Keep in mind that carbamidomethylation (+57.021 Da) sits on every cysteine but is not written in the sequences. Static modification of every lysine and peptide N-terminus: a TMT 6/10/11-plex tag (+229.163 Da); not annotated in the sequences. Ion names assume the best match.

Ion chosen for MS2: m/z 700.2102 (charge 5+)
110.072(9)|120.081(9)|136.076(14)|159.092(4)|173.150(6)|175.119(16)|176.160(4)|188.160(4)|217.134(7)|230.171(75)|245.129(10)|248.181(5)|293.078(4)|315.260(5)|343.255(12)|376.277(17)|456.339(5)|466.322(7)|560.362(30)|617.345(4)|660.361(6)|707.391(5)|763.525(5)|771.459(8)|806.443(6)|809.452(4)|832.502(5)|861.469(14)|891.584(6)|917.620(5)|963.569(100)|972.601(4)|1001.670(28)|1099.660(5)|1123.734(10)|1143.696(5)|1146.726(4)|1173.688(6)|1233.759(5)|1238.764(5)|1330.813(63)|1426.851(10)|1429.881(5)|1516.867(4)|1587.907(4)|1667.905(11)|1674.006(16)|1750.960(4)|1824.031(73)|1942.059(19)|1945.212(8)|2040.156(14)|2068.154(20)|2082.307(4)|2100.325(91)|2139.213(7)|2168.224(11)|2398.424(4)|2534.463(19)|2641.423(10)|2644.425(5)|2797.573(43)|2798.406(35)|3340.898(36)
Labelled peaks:
| m/z | ion |
|---|---|
| 120.081 | imm. F |
| 230.171 | whole tag |
| 376.277 | y1 |
| 560.362 | y3 |
| 617.345 | int. SGKD |
| 763.525 | a3 |
| 771.459 | int. PSSAAK |
| 861.469 | int. PFSGKD |
| 917.620 | y4 |
| 963.569 | b5 |
| 1146.726 | y7 |
| 1233.759 | y8 |
| 1330.813 | y9 |
| 1429.881 | y10 |
| 1674.006 | y12 |
| 1824.031 | b11 |
| 2040.156 | a13 |
| 2068.154 | b13 |
| 2534.463 | y18 |
Top candidate: KGFGDPFSGKDPFVPSSAAKPSK
How sure: fairly high
Runners-up: none found
Monoisotopic mass: 3496.0104 Da
Precursor error: +1.2 ppm
Measured neutral mass: 3496.015 Da

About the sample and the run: Source species: Homo sapiens. The sample: strain: iPSC line with NKX2-1 GFP and SFTPC tdTomato reporters; material: iPSC-derived alveolar epithelial type 2 cells; genotype: doxycycline-inducible KRAS G12D in AAVS1; extract: whole proteome; tmt mix: doxycycline vs vehicle. The digesting enzyme was trypsin. The experiment used Q Exactive HF-X as its mass spectrometer. Fragment peaks have been charge-reduced to 1+ wherever their charge could be determined.